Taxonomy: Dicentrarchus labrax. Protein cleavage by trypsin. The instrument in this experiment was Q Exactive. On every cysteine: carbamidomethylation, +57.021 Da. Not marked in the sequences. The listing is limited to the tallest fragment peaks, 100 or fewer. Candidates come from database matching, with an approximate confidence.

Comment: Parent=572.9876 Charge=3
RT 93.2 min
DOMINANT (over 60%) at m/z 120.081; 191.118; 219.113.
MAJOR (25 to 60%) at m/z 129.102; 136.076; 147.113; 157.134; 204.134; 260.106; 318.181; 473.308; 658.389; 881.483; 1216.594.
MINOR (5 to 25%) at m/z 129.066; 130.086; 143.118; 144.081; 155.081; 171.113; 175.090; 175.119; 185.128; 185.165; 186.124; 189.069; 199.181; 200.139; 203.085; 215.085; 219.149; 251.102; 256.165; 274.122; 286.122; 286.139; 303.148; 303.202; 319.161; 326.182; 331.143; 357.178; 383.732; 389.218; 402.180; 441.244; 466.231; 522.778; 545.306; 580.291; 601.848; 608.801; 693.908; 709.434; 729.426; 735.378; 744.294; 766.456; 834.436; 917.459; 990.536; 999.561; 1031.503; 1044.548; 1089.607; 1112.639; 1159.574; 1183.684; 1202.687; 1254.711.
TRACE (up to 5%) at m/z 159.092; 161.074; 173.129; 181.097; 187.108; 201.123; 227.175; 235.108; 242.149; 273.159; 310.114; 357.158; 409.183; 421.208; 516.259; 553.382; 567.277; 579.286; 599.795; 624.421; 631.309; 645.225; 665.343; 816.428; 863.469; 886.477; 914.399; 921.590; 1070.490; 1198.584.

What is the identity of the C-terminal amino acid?
That is lysine (K).

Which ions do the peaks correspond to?
147.113	y1+
204.134	y2+
319.161	y3+
466.231	y4+
567.277	y5+
834.436	y8+
990.536	y9+
1089.607	y10+
545.306	y10++
1202.687	y11+
601.848	y11++
658.389	y12++
693.908	y13++
729.426	y14++
129.066	b2+
260.106	b3+
331.143	b4+
402.180	b5+
129.102	y1-H2O+
130.086	y1-NH3+
186.124	y2-H2O+
187.108	y2-NH3+
816.428	y8-H2O+
303.148	a4+
256.165	int(AAI)
274.122	int(MAA)
631.309	int(PGLTFD)
120.081	F immonium

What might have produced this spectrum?
AGMAAIIVRPGLTFDGK (0.99)

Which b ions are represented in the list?
b2, b3, b4 and b5.

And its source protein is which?
long-chain-fatty-acid--CoA ligase (A0A8P4GJI0), residues 556 to 572 (not unique: other genes encoding it, 5).

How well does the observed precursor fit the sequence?
We calculate m/z 572.9870, so the error is +1.0 ppm.